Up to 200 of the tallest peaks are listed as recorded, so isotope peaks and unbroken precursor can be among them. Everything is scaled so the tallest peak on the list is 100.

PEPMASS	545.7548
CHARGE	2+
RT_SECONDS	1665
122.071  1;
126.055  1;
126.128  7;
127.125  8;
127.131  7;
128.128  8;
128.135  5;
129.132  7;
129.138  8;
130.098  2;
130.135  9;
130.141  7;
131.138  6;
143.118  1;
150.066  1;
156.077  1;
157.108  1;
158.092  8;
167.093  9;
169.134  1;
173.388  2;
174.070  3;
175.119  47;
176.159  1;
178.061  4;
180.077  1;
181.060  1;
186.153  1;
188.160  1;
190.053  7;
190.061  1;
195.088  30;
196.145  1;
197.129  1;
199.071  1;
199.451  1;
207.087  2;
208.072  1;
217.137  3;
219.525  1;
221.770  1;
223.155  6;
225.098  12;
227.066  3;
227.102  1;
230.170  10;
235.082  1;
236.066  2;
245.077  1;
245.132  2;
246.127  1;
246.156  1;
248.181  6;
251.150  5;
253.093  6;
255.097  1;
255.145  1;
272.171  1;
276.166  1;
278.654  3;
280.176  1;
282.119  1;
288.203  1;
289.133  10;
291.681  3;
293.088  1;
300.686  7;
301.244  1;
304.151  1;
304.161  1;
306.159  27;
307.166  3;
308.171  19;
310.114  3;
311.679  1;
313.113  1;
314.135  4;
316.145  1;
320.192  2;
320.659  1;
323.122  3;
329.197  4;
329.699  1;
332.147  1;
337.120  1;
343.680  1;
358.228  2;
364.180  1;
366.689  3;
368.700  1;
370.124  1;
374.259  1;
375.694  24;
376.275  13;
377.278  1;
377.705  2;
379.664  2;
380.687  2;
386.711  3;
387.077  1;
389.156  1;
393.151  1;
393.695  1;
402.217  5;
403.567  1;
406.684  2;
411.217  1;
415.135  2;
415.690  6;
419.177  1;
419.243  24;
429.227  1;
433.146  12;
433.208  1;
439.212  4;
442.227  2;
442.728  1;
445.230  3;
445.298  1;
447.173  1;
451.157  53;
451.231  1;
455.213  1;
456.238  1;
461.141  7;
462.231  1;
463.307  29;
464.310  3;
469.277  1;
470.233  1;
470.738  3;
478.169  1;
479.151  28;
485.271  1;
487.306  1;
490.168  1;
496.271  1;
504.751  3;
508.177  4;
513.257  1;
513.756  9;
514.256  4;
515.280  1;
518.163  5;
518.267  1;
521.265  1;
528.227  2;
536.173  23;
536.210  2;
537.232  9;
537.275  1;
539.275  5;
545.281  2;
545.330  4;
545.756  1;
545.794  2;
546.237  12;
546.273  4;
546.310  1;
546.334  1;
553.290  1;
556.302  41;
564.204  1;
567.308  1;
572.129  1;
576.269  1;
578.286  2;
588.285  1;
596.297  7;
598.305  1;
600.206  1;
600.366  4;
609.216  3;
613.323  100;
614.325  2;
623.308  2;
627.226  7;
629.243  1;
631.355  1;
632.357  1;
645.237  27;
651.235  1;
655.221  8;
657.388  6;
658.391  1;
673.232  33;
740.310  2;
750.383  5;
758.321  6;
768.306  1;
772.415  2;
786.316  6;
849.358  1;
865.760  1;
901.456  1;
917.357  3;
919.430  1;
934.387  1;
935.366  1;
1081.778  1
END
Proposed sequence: [Acetyl]-M[Oxidation]EDGHSK[TMT6plex], 90%
Formula: C41[13C]4H72N11[15N]O17S | Calculated monoisotopic mass: 1089.4964 Da | Explained intensity: 18% | Bond coverage: 6 of 6 | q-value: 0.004 | Taxon: Drosophila melanogaster | Order not fixed by the main ion series: none
Fragment assignments: 376.275 -> y1+, 463.307 -> y2+, 600.366 -> y3+, 657.388 -> y4+, 329.197 -> y4++, 772.415 -> y5+, 386.711 -> y5++, 901.456 -> y6+, 451.231 -> y6++, 190.053 -> b1+, 445.298 -> y2-H2O+, 320.192 -> y4-H2O++, 377.705 -> y5-H2O++, 442.227 -> y6-H2O++, 255.097 -> b2-CH4SO+, 370.124 -> b3-CH4SO+, 564.204 -> b5-CH4SO+, 651.235 -> b6-CH4SO+, 513.756 -> prec-CH4SO++, 545.756 -> prec++, 230.170 -> intact tag, 126.128 -> reporter ion, 127.125 -> reporter ion, 127.131 -> reporter ion, 128.128 -> reporter ion, 128.135 -> reporter ion, 129.132 -> reporter ion, 129.138 -> reporter ion, 130.135 -> reporter ion, 130.141 -> reporter ion, 131.138 -> reporter ion, 329.699 -> y4++ 13C, 377.278 -> y1+ 13C, 442.728 -> y6-H2O++ 13C, 464.310 -> y2+ 13C, 514.256 -> prec-CH4SO++ 13C, 658.391 -> y4+ 13C

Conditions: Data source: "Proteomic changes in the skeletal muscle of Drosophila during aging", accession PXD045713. Organism(s): Drosophila melanogaster. Sample details: run type: fraction series; strain: w1118; material: thorax (skeletal muscle), male; mixed conditions: age 1 week and 8 weeks; fraction: 14. Enzymatic digestion was performed using trypsin. Instrument: Orbitrap Fusion (fragmentation by HCD).